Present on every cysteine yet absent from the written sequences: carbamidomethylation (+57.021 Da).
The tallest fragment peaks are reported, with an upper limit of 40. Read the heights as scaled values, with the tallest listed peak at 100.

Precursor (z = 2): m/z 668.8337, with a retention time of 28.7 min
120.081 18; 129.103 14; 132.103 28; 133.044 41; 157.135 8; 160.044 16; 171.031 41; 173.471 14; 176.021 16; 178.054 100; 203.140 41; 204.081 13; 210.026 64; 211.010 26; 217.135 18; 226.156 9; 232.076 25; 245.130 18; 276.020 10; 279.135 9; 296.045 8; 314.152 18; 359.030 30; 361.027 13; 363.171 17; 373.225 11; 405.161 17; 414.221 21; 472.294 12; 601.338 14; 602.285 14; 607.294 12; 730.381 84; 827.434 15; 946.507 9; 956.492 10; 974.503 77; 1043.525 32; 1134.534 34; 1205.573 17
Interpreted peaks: 730.381 b6+, 974.503 b8+, 203.140 y2+, 133.044 Imm-C(cam), 1134.534 b9+, 132.103 y1+, 232.076 internal CA, 414.221 b7++, 245.130 internal PF, 120.081 Imm-F, 217.135 internal PF-CO, 1205.573 b10+, 363.171 y3+, 405.161 internal PFC, 827.434 b7+, 601.338 b5+, 602.285 internal PFVEE, 204.081 internal CA-CO, 607.294 y5+, 472.294 b4+, 373.225 b3+, 956.492 b8-H2O+, 946.507 a8+, 226.156 b2+
ID: KPFVEEPFCAL
How sure: very strong, 99%
Molecular formula: C63H93N13O17S
Mass error: -0.3 ppm
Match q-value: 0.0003
Protein: Elongation factor G (fusA, Q1Q141)
Location: 300-310
Organism: Kuenenia stuttgartiensis

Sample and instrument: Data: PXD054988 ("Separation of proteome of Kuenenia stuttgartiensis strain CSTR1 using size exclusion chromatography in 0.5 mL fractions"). The sample comes from Candidatus Kuenenia stuttgartensis. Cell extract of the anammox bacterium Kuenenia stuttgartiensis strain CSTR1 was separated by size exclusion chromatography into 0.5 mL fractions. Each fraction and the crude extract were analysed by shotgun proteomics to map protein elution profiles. The sample: run type: fraction series; strain: CSTR1; material: cell extract; extract: size exclusion fraction F17 (0.5 mL); fraction: F17. Digestion: trypsin. Measured on Orbitrap Fusion (HCD).